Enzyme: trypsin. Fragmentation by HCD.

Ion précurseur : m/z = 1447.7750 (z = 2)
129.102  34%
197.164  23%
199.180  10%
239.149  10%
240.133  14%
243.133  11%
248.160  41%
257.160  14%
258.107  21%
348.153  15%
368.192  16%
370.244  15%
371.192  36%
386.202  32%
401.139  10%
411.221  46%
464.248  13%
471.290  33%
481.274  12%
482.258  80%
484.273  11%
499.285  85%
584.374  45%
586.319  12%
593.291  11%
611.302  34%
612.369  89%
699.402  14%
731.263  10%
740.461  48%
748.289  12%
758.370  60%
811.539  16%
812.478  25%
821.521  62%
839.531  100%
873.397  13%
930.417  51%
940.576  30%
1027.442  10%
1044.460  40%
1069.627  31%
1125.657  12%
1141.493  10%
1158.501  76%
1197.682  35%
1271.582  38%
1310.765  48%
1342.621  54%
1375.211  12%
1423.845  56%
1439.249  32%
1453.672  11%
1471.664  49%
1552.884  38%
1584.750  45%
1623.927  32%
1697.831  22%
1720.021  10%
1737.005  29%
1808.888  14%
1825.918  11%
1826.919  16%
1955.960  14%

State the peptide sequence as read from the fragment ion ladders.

The neutral mass is 2893.535 Da for the 2+ precursor at m/z 1447.7750.

In the y series, reading runs from the C-terminus and begins at water plus a proton (19.018):
y2 248.160: +229.142 = a gap (could be K + T, in either order)
y3 411.221: +163.061 = Y
y4 482.258: +71.037 = A
y5 611.302: +129.044 = E
y6 758.370: +147.068 = F
y7 873.397: +115.027 = D
y8 930.417: +57.020 = G
y9 1044.460: +114.043 = N
y10 1158.501: +114.041 = N
y11 1271.582: +113.081 = L/I
y12 1342.621: +71.039 = A
y13 1471.664: +129.043 = E
y14 1584.750: +113.086 = L/I
y15 1697.831: +113.081 = L/I
Delta mass, final y ion to intact peptide (MH+): 1196.71 = a gap (residues unknown)

Reading the b ions from the N-terminus, with a proton (1.007) as the start:
b2 257.160: +256.153 = a gap (could be K + Q, in either order)
b3 386.202: +129.042 = E
b4 499.285: +113.083 = L/I
b5 612.369: +113.084 = L/I
b6 740.461: +128.092 = K
b7 839.531: +99.070 = V
b8 940.576: +101.045 = T
b9 1069.627: +129.051 = E
b10 1197.682: +128.055 = Q
b11 1310.765: +113.083 = L/I
b12 1423.845: +113.080 = L/I
b13 1552.884: +129.039 = E
b14 1623.927: +71.043 = A
b15 1737.005: +113.078 = L/I

Combined: <gap 256.153>ELLKVTEQLLEALNNGDFEAY<gap 229.142>. These steps give only the mass of each gap. Any L could be I.

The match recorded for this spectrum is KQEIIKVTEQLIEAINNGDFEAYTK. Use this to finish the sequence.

KQ accounts for the 256.153 gap (calc. 256.154).
TK accounts for the 229.142 gap (calc. 229.143).
Peptide mass: 2893.507 Da (calculated).

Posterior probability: 0.99
Peak assignments: 248.160: y2, 411.221: y3, 482.258: y4, 611.302: y5, 758.370: y6, 873.397: y7, 930.417: y8, 1044.460: y9, 1158.501: y10, 1271.582: y11, 1342.621: y12, 1471.664: y13, 1584.750: y14, 1697.831: y15, 257.160: b2, 386.202: b3, 499.285: b4, 612.369: b5, 740.461: b6, 839.531: b7, 940.576: b8, 1069.627: b9, 1197.682: b10, 1310.765: b11, 1423.845: b12, 1552.884: b13, 1623.927: b14, 1737.005: b15, 129.102: y1-H2O, 464.248: y4-H2O, 593.291: y5-H2O, 1027.442: y9-NH3, 239.149: b2-H2O, 240.133: b2-NH3, 368.192: b3-H2O, 481.274: b4-H2O, 821.521: b7-H2O, 471.290: a4, 584.374: a5, 811.539: a7, 1439.249: p-NH3++, 243.133: int EI, 258.107: int QE, 348.153: int FEA, 371.192: int QEI, 401.139: int NNGD, 484.273: int QEII